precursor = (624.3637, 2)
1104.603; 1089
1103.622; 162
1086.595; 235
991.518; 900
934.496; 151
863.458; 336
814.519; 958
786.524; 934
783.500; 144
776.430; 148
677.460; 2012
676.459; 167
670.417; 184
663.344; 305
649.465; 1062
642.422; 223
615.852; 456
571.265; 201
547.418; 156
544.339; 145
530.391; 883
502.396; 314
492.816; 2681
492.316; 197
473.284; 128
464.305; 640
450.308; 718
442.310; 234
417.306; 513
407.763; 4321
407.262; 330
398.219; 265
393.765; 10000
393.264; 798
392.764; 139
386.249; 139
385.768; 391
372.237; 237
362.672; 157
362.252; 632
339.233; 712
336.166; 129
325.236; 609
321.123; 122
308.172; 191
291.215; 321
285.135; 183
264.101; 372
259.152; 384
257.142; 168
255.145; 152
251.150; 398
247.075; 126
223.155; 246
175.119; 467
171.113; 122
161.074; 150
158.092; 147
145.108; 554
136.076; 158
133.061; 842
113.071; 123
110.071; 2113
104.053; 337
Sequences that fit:
* [iTRAQ4plex]-K[iTRAQ4plex]LFHLGMN (confidence 99%)
Chemical formula: C52[13C]6H94N14[15N]2O12S | Monoisotopic mass: 1246.7100 Da | Explained intensity: 49% | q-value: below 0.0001 | Species: Mus musculus
Peak identities: [(104.053, "M immonium"), (110.071, "H immonium"), (133.061, "y1"), (145.108, "whole tag"), (171.113, "internal LG"), (223.155, "internal HL-CO"), (247.075, "y2-NH3"), (251.150, "internal HL"), (257.142, "internal FH-CO"), (264.101, "y2"), (285.135, "internal FH"), (308.172, "internal HLG"), (321.123, "y3"), (398.219, "internal LFH"), (407.763, "b4²⁺"), (417.306, "b1"), (464.305, "b5²⁺"), (492.816, "b6²⁺"), (502.396, "a2"), (530.391, "b2"), (571.265, "y5"), (615.852, "precursor-NH3²⁺"), (649.465, "a3"), (677.460, "b3"), (786.524, "a4"), (814.519, "b4")]

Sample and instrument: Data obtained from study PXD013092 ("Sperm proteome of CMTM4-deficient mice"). Organism(s): Mus musculus. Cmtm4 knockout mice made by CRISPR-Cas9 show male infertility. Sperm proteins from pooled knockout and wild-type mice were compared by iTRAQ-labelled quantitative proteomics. Digestion enzyme: trypsin. The data come from Q Exactive.